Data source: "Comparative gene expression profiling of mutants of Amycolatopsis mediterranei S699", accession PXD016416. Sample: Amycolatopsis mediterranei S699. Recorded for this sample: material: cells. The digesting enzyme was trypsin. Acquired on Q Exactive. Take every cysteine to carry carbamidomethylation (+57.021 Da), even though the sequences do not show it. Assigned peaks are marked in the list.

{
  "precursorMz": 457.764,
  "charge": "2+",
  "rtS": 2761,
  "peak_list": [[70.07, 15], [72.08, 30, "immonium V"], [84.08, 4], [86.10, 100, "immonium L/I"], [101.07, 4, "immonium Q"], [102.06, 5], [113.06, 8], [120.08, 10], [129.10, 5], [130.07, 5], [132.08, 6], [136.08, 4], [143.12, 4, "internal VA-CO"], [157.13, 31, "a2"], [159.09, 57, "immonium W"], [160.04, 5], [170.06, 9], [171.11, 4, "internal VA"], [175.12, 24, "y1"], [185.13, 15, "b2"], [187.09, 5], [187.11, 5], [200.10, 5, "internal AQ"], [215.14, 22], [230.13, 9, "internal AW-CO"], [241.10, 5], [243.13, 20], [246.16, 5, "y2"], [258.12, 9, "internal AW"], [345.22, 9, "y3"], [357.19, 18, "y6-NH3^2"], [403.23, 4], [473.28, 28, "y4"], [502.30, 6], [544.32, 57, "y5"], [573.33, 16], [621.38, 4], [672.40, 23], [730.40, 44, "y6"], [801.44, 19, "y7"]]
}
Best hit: LAWAQVAR, very strong, 99%
Modified residues: none | Chemical formula: C42H67N13O10 | Theoretical neutral mass: 913.5134 Da | Bonds covered: 7 of 7 | Protein: Uncharacterized protein (RAM_04975, A0A9R0NRY7) | Organism: Amycolatopsis mediterranei | Neutral mass: 913.513 Da | Residues whose order the peaks leave open: none